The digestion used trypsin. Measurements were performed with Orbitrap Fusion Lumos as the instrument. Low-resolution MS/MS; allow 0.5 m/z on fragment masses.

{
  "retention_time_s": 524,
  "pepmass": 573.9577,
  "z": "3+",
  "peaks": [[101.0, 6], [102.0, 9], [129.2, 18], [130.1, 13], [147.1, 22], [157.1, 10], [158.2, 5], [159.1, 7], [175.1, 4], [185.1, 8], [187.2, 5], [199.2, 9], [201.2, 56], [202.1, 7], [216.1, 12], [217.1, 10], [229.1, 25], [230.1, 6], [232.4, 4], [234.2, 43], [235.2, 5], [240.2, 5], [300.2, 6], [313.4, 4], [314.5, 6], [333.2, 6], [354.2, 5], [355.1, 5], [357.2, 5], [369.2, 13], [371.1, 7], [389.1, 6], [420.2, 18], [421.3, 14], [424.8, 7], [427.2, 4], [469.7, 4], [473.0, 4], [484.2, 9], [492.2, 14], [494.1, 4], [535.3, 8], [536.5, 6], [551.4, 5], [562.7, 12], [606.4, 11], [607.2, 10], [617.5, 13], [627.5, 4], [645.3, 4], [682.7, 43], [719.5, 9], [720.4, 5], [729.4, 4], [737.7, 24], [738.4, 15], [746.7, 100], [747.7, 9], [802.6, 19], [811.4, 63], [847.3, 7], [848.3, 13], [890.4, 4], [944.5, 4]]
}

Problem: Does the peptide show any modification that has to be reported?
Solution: No, there is none to report.

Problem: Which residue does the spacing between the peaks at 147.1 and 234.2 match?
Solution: Here the gap is 87.1, a match for serine (S) with its residue mass of 87.0.

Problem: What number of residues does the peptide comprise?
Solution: Residues: 15.

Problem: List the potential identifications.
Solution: VEQMLRDELADSVSK - firm

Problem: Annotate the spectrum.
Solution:
- 147.1: y1
- 234.2: y2
- 333.2: y3
- 420.2: y4
- 535.3: y5
- 606.4: y6
- 719.5: y7
- 848.3: y8
- 424.8: y8++
- 682.7: y12++
- 746.7: y13++
- 811.4: y14++
- 229.1: b2
- 357.2: b3
- 129.2: y1-H2O
- 216.1: y2-H2O
- 201.2: a2
- 492.2: b8-H2O++ or y13-H2O+++
- 720.4: y7 13C

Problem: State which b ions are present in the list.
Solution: b2 and b3.

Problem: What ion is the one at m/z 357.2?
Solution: Assignment for m/z 357.2: b3, i.e. the first 3 residues (VEQ), charge 1+.

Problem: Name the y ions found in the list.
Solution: y1, y2, y3, y4, y5, y6, y7, y8, y12, y13 and y14.